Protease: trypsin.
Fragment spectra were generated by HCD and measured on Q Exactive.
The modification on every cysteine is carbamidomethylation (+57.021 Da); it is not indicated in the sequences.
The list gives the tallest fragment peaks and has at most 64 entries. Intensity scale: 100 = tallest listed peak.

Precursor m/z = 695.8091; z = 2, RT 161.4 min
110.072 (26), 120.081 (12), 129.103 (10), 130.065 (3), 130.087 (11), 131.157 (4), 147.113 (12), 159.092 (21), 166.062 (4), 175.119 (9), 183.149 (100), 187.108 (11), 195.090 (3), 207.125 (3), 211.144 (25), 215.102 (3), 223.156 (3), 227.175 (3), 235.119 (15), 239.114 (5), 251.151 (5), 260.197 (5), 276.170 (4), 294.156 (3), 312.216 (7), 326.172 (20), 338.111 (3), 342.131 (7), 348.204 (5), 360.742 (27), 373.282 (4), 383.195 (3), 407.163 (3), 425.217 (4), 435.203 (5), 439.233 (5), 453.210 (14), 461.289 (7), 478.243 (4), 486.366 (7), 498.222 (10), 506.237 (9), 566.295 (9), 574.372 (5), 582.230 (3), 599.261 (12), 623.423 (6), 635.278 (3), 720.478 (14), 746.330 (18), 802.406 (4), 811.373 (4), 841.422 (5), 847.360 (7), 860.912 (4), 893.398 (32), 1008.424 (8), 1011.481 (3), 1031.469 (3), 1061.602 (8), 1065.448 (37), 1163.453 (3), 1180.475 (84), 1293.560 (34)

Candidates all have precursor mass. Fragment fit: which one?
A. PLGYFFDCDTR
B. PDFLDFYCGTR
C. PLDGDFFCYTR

C (PLDGDFFCYTR).

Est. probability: 0.99
What each peak is: 120.08 imm(F), 175.12 y1, 183.15 a2, 211.14 b2, 276.17 y2, 326.17 b3, 383.20 b4, 439.23 y3, 498.22 b5, 582.23 y4-NH3, 599.26 y4, 746.33 y5, 893.40 y6, 1008.42 y7, 1065.45 y8, 1163.45 y9-NH3, 1180.48 y9, 1293.56 y10